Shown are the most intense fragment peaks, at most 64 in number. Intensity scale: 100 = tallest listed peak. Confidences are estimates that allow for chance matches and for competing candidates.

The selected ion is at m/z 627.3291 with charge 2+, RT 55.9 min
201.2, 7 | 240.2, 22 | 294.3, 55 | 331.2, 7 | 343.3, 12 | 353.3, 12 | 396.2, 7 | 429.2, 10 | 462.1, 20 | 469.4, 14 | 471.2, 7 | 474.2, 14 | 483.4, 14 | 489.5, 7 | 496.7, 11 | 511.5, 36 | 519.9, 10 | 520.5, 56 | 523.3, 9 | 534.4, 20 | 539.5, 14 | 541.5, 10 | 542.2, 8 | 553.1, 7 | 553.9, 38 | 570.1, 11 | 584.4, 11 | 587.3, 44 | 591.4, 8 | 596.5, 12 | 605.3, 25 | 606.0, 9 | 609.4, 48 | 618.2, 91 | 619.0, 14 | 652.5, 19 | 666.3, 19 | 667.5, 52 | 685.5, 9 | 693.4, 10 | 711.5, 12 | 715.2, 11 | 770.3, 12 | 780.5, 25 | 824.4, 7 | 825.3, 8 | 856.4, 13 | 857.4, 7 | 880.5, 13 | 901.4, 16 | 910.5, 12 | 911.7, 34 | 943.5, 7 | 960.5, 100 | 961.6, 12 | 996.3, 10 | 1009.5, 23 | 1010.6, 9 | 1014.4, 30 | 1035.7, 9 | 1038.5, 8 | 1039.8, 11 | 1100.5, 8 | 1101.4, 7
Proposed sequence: DVQMLQDAISK[Label:13C(6)]
Confidence in the match: secure, 99%
Modifications: a heavy SILAC label on K11 | Formula: C46[13C]6H90N14O19S | Precursor mass error: +0.6 ppm | Cleavages seen: 7 of 10 | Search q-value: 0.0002 | Precursor neutral mass: 1252.644 Da | Order not shown by the fragments: D1-V2, D7-A8, S10-K11
Fragment annotation:
mz,ion
240.2,y2
353.3,y3
539.5,y5
667.5,y6
780.5,y7
911.7,y8
1039.8,y9
520.5,y9++
343.3,b3
474.2,b4
587.3,b5
715.2,b6
901.4,b8
1014.4,b9
570.1,y10++ or b5-NH3
618.2,prec-H2O++

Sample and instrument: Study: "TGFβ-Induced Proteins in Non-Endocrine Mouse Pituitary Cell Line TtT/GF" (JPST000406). Organism: Mus musculus. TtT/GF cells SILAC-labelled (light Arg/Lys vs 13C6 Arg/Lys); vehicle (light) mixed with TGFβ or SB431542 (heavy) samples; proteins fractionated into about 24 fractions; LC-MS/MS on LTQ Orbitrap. Sample conditions: strain: TtT/GF; material: cultured cells; silac mix: vehicle (light) and SB431542 TGFβ receptor I inhibitor (heavy); fraction: fraction 2. Enzymatic digestion was performed using trypsin. The peptides were measured on LTQ Orbitrap. Expect fragment mass errors of up to 0.5 m/z.